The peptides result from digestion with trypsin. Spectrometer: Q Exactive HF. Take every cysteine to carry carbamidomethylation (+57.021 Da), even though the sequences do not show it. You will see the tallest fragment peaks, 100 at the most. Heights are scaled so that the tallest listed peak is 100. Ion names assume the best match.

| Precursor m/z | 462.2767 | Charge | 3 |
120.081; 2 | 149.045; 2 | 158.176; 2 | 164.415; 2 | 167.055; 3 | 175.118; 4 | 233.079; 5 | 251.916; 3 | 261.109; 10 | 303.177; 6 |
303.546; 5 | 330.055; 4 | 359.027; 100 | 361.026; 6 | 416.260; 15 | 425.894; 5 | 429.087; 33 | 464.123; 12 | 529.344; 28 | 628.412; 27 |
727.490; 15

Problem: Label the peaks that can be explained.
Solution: [(175.118, "y_1"), (303.177, "y_2"), (416.260, "y_3"), (529.344, "y_4"), (628.412, "y_5")]

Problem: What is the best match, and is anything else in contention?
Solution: TASDVLAVVLLQR
Match probability: 0.99
Alternatives: n/a

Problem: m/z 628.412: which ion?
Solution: The annotation at m/z 628.412 is y_5, which stands for the last 5 residues (VLLQR), charge 1+.

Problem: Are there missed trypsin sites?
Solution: No site was missed.

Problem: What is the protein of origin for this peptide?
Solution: Phosphoenolpyruvate carboxylase 1 (Ppc1, P81831), residues 537 to 549; number of other genes with the same peptide: 1.

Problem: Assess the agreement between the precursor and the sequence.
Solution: -0.2 ppm, based on a calculated m/z of 462.2768.